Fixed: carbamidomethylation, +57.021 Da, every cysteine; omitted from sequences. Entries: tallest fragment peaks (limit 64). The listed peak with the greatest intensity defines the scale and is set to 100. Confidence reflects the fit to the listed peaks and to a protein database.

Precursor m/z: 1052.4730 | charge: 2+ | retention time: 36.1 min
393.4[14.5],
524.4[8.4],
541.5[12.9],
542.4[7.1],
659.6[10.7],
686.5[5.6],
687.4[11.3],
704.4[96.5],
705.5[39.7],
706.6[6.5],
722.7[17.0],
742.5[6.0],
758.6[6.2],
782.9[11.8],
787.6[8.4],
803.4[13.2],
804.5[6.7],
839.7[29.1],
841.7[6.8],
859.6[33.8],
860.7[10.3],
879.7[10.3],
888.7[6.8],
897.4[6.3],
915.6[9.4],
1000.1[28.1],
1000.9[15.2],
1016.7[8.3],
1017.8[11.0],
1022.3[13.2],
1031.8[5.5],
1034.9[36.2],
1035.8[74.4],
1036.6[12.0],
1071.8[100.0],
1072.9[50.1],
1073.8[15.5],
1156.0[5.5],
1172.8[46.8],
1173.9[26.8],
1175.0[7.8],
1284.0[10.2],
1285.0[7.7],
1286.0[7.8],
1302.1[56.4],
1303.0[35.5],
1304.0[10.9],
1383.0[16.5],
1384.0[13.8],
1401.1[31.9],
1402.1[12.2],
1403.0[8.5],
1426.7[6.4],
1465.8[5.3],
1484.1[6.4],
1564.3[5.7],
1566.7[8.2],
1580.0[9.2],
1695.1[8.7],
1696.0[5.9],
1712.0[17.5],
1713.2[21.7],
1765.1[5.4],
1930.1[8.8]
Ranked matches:
1. [-17.0265]-QNSNNYVETPDHTIDAFR 0.99
Error: +1.0 ppm | Bond coverage: 11 of 17 | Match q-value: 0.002 | Protein match: P60 surface lipoprotein (TS59_0011, A0AAE2JT50) | Neutral mass: 2102.931 Da
Fragment annotation: 393.4 y3, 524.4 b5-NH3, 541.5 b5, 686.5 b6-H2O, 687.4 b6-NH3, 704.4 b6, 705.5 b6 13C, 722.7 y6, 742.5 b13^2, 782.9 y13^2, 803.4 b7, 804.5 b7 13C, 839.7 y14^2, 841.7 y7-H2O, 859.6 y7, 860.7 y7 13C, 915.6 b8-NH3, 1016.7 b9-NH3, 1071.8 y9, 1072.9 y9 13C, 1172.8 y10, 1173.9 y10 13C, 1284.0 y11-H2O, 1285.0 y11-H2O 13C, 1302.1 y11, 1303.0 y11 13C, 1383.0 b12 or y12-H2O, 1401.1 y12, 1402.1 y12 13C, 1465.8 b13-H2O, 1580.0 b14-NH3, 1712.0 b15, 1713.2 b15 13C, 1765.1 b16-H2O, 1930.1 b17

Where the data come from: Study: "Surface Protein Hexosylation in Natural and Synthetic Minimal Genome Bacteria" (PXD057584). The study's record names Mycoplasmoides genitalium G37 and Mycoplasma mycoides subsp. capri str. GM12. Sample details: strain: JCVI-Syn3A; material: membrane-enriched cell fraction; genotype: synthetic minimal genome; medium: SP4 medium with 3 mg/mL maltose; time: stationary phase; extract: trypsin/Lys-C digest, C18 cleanup. The proteins were cleaved with trypsin. Data acquired on LTQ Orbitrap Velos Pro. MS2 resolution: low (0.5 m/z tolerance).